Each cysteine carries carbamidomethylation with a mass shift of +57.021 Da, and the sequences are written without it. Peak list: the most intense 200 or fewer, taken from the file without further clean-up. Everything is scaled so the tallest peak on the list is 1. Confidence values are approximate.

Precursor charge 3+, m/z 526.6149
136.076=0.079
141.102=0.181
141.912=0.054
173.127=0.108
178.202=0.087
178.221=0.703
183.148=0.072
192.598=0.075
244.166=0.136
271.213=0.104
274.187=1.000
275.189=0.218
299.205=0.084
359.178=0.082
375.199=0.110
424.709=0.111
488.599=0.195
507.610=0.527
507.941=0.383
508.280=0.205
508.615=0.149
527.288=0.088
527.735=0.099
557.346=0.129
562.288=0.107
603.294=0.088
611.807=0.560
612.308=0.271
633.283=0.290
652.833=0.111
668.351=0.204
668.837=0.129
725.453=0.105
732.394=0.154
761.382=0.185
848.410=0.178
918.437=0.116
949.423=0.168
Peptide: K[GG]LFNLSKEDDVR, 0.99
Precursor mass error: +1.2 ppm
Matched intensity: 42%
Bond coverage: 6 of 11
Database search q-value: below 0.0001
Protein: Small ribosomal subunit protein eS6 (RPS6, P62753)
Position in protein: 143-154
Precursor neutral mass: 1576.823 Da
Order not shown by the fragments: F3-L5, E8-D10, V11-R12
Interpreted peaks: 274.19: y2 | 633.28: y5 | 761.38: y6 | 848.41: y7 | 424.71: y7(2+) | 611.81: y10(2+) | 668.35: y11(2+) | 652.83: b10(2+) | 603.29: y10-NH3(2+) | 275.19: y2 iso1 | 612.31: y10(2+) iso1

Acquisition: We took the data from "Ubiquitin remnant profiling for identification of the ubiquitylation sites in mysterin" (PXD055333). In terms of species, the sample is from Homo sapiens. Proteins were cut into peptides with trypsin. Fragmentation was carried out by HCD, with Orbitrap Fusion Lumos as the instrument.